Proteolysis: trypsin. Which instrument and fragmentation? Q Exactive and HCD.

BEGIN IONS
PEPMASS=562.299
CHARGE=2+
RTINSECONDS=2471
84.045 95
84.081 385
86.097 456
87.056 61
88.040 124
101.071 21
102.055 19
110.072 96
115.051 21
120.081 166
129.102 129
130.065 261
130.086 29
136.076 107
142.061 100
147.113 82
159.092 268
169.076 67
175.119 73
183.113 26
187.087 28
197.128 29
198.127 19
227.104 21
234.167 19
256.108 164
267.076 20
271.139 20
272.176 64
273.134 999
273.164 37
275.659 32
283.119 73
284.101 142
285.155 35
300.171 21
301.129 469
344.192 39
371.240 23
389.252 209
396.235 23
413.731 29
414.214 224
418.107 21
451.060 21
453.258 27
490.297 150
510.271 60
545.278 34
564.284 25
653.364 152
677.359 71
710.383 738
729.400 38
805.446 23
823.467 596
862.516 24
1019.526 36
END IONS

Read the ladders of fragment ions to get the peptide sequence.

The precursor m/z of 562.299 at charge 2+ translates to a neutral mass of 1122.583 Da.

y series, C-terminal residue first, counted from water plus a proton (19.018):
y1 147.113: +128.095 = K
y 389.252: +242.139 = a gap that could be E + L/I, or K + N
y 490.297: +101.045 = T
y 653.364: +163.067 = Y
y 710.383: +57.019 = G
y 823.467: +113.084 = L/I
Mass difference, last y ion to MH+: 300.12 = a gap that could be H + Y, or N + W

b series from the N-terminal end, starting value H+ (1.007):
b2 301.129: +300.122 = a gap that could be H + Y, or N + W
b3 414.214: +113.085 = L/I

So far the sequence reads <300.122>LGYT<242.139>K, with masses in place of the unread parts. Any L could be I.

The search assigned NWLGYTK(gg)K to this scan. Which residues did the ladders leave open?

300.122: NW, 300.122 by calculation
242.139: K(gg), 242.138 by calculation
Calculated mass 1122.582 Da; observed 1122.583 Da.

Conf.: 99%
Fragment assignments:
84.081,Imm-K-NH3
86.097,Imm-L/I
87.056,a1
129.102,y1-H2O
130.086,y1-NH3
136.076,Imm-Y
147.113,y1
159.092,Imm-W
272.176,internal-WL-CO
273.134,a2
283.119,b2-H2O
284.101,b2-NH3
300.171,internal-WL
301.129,b2
344.192,internal-TK(gg)
371.240,y2-H2O
389.252,y2
414.214,b3
490.297,y3
653.364,y4
710.383,y5
823.467,y6